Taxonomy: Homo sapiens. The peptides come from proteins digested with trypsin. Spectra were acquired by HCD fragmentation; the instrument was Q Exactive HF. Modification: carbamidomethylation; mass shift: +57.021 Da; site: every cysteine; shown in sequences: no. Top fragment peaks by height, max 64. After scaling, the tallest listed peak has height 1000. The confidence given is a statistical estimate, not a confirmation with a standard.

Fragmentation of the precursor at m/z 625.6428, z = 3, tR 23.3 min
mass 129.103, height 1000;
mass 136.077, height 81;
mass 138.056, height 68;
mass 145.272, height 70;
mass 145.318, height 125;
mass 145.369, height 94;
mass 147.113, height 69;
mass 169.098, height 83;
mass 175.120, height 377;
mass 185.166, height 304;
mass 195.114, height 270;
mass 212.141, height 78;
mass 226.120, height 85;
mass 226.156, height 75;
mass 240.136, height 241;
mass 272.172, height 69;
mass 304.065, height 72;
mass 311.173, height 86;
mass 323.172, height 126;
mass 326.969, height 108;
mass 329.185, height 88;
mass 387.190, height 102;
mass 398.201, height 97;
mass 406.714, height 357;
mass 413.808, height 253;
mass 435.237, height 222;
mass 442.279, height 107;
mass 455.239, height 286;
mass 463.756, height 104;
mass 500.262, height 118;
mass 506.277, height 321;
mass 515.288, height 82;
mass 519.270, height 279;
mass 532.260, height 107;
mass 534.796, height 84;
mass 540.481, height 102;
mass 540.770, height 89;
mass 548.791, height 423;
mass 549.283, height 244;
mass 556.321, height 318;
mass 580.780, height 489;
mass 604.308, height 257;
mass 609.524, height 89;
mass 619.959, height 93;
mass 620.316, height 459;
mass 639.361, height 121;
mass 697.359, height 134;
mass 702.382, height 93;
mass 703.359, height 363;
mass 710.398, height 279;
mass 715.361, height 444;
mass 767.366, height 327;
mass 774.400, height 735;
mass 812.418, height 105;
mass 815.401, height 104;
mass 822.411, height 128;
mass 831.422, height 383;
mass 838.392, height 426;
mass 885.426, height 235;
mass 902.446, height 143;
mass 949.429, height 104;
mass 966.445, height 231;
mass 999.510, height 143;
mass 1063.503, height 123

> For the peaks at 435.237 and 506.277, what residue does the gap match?
Taking the difference yields 71.040, in agreement with alanine (A), residue mass 71.037.

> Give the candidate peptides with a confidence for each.
KEEKAEPPQAM[Oxidation]NALM[Oxidation]R
Certainty: 99%

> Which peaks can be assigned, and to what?
ion	m/z
y1	175.12
int(PP)	195.11
int(PQ)	226.12
b2-H2O	240.14
int(EKA-H2O)	311.17
int(PPQ)	323.17
int(EKA)	329.19
b3	387.19
b7-NH3++	398.20
b7++	406.71
y3	435.24
y4-CH4SO	442.28
b8++	455.24
y4	506.28
b4	515.29
b9++	519.27
y9++	532.26
y5-CH4SO	556.32
y10++	580.78
prec-CH4SO+++	604.31
prec-NH3+++	619.96
y5	620.32
b6-H2O	697.36
y6-CH4SO	703.36
b6	715.36
y6	767.37
y7-CH4SO	774.40
b7	812.42
y7	838.39
y8-NH3	949.43
y8	966.45
y9-CH4SO	999.51
y9	1063.50

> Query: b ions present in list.
b3, b4, b6, b7, b8 and b9.

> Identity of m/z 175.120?
That peak, m/z 175.120, is y1: the last residue (R), charge 1+.